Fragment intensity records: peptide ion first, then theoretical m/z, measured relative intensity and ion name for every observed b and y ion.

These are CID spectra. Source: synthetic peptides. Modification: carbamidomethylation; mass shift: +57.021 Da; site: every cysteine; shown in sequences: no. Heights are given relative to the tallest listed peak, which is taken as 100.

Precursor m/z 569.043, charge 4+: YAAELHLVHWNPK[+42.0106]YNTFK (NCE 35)
235.1077 6 b2+
343.1689 1 b6++
395.2289 1 y3+
435.1874 1 b4+
445.5595 15 b11+++
470.2504 18 y7++
509.2718 4 y4+
517.7745 3 b9++
527.2719 2 y8++
534.6123 3 b13+++
548.2715 1 b5+
613.6616 13 y14+++
620.3115 3 y9++
656.6757 2 y15+++
667.8356 9 b11++
672.3351 11 y5+
680.3548 100 y16+++
685.3304 1 b6+
688.8409 1 y10++
704.0338 42 y17+++
716.3621 4 b12++
738.3751 3 y11++
794.9172 4 y12++
801.4148 3 b13++
863.4467 2 y13++
939.4935 9 y7+
939.9680 5 b15++

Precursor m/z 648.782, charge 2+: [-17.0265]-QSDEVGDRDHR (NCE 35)
312.1779 60 y2+
427.2048 4 y3+
443.1409 1 b4+
492.2363 13 y8++
583.3059 2 y4+
870.3588 1 b8+
985.3857 100 b9+
1122.4447 6 b10+

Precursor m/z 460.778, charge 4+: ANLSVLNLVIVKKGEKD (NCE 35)
186.0873 11 b2+
299.1714 6 b3+
339.2097 2 y9+++
376.9044 2 y10+++
386.2034 1 b4+
402.2347 2 y7++
414.9187 7 y11+++
452.6134 27 y12+++
485.6362 60 y13+++
508.3109 15 y9++
514.6469 63 y14+++
552.3416 100 y15+++
564.8530 5 y10++
590.3559 9 y16+++
621.8745 19 y11++
678.4165 10 y12++
704.3937 1 y6+
712.3988 2 b7+
727.9507 9 y13++
771.4667 8 y14++

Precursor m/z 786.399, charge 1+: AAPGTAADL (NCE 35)
398.2034 2 b5+
469.2405 4 b6+
540.2776 6 b7+
644.3250 100 y7+
655.3046 9 b8+

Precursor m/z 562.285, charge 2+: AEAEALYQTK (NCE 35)
201.0870 31 b2+
248.1605 9 y2+
272.1241 18 b3+
376.2191 22 y3+
401.1667 22 b4+
462.2453 21 y8++
472.2038 24 b5+
526.7666 3 y9++
539.2824 100 y4+
585.2878 54 b6+
652.3665 55 y5+
723.4036 62 y6+
748.3512 25 b7+
852.4462 31 y7+
876.4098 18 b8+
923.4833 95 y8+
977.4575 13 b9+

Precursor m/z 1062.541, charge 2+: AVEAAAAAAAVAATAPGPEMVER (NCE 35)
655.3409 1 b8+
726.3781 3 b9+
760.3658 2 y6+
797.4152 5 b10+
817.3873 2 y7+
896.4836 9 b11+
914.4400 100 y8+
967.5208 13 b12+
985.4772 21 y9+
1027.0228 1 y22++
1038.5579 11 b13+
1086.5248 8 y10+
1139.6055 19 b14+
1157.5619 9 y11+
1210.6426 13 b15+
1228.5990 4 y12+
1398.7046 1 y14+